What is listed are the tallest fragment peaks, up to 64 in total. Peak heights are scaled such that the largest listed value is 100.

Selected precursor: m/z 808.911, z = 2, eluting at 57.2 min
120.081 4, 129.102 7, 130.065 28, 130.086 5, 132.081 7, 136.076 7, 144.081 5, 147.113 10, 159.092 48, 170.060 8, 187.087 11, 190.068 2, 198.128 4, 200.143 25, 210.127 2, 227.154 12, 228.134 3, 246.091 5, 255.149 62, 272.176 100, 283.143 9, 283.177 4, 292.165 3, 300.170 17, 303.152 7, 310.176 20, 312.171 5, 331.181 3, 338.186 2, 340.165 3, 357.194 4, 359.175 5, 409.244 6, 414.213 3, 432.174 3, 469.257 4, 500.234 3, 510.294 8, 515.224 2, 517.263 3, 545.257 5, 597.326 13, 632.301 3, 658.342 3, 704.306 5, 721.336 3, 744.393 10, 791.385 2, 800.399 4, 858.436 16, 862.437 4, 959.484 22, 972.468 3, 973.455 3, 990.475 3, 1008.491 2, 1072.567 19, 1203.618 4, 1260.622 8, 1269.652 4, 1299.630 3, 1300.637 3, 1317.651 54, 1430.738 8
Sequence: WLGGMLTNFSTVYK (confidence 0.99)
Chemical formula: C76H113N17O20S
Calculated monoisotopic mass: 1615.8069 Da
Matched intensity: 64%
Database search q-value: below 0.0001
From protein: Small ribosomal subunit protein uS2 (rpsB, Q0RDQ4)
Residues: 96-109
Taxon: Frankia alni
Measured neutral mass: 1615.807 Da
Fragment assignments: 147.11 y(1) | 310.18 y(2) | 409.24 y(3) | 510.29 y(4) | 597.33 y(5) | 744.39 y(6) | 858.44 y(7) | 959.48 y(8) | 1072.57 y(9) | 1203.62 y(10) | 1260.62 y(11) | 1317.65 y(12) | 1430.74 y(13) | 300.17 b(2) | 357.19 b(3) | 414.21 b(4) | 545.26 b(5) | 658.34 b(6) | 129.10 y(1)-H2O | 130.09 y(1)-NH3 | 292.17 y(2)-H2O | 1299.63 y(12)-H2O | 1300.64 y(12)-NH3 | 272.18 a(2) | 517.26 a(5) | 800.40 precursor-NH3 2+ | 228.13 internal LGG | 246.09 internal GGM | 359.18 internal LGGM | 120.08 imm(F) | 136.08 imm(Y) | 159.09 imm(W)

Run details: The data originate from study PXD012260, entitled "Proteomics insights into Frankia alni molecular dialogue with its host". The material is from Frankia alni ACN14a. Sample conditions: strain: ACN14a. The enzyme used for digestion was trypsin. Instrument of acquisition: Q Exactive.